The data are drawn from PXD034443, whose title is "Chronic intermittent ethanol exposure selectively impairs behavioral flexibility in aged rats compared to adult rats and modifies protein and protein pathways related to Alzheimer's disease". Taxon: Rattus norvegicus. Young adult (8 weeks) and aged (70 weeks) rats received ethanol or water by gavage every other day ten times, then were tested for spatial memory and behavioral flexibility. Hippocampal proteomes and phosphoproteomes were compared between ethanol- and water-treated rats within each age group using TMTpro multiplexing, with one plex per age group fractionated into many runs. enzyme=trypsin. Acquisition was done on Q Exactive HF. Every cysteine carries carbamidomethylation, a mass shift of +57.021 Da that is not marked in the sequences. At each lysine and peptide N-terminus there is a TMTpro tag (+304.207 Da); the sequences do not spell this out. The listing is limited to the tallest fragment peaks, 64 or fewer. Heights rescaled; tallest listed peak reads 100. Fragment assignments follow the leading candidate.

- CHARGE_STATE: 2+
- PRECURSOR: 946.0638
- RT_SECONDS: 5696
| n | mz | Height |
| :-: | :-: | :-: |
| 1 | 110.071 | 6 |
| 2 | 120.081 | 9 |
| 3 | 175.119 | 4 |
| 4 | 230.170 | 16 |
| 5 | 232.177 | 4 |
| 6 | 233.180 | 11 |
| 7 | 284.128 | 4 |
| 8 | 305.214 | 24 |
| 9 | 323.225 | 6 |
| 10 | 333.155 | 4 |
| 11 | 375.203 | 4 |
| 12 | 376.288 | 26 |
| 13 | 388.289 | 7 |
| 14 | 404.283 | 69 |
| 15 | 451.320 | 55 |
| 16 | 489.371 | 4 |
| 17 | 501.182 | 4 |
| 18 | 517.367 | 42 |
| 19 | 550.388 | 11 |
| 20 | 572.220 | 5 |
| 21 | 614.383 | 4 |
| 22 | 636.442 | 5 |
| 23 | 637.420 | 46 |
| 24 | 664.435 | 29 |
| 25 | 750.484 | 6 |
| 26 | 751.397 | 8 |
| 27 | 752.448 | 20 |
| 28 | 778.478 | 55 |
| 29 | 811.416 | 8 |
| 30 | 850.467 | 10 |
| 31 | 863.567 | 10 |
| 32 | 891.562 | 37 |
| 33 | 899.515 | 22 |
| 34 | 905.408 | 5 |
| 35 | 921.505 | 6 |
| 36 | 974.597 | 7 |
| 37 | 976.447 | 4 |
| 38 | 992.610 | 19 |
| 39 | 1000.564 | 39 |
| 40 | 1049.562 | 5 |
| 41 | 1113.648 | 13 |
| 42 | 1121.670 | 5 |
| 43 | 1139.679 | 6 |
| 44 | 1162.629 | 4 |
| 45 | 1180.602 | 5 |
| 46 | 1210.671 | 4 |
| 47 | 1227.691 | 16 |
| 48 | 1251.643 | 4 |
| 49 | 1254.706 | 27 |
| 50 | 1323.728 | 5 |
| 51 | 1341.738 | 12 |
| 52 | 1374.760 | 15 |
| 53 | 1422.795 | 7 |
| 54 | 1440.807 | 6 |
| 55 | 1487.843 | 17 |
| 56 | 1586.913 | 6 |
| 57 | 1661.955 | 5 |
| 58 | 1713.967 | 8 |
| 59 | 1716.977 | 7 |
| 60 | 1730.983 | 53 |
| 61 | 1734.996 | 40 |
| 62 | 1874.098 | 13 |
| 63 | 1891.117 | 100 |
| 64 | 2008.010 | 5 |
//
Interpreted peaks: 451.320 = y1, 550.388 = y2, 637.420 = y3, 752.448 = y4, 899.515 = y5, 1000.564 = y6, 1113.648 = y7, 1227.691 = y8, 1374.760 = y9, 1487.843 = y10, 404.283 = b1, 517.367 = b2, 664.435 = b3, 778.478 = b4, 891.562 = b5, 992.610 = b6, 1139.679 = b7, 1254.706 = b8, 1341.738 = b9, 1440.807 = b10, 1210.671 = y8-NH3, 974.597 = b6-H2O, 1121.670 = b7-H2O, 1323.728 = b9-H2O, 1422.795 = b10-H2O, 376.288 = a1, 489.371 = a2, 636.442 = a3, 750.484 = a4, 863.567 = a5, 1891.117 = precursor, 375.203 = int(LFN), 120.081 = immonium F, 305.214 = whole tag
Assignment: VLFNITFDSVK, 99%
Formula: C77[13C]14H145N15[15N]4O23 | Calculated mass: 1890.1112 Da | Share of listed intensity explained: 74% | Backbone bonds with an ion: 10 of 10 | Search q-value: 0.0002 | Taxon: Rattus norvegicus | Residues the ladder does not order: none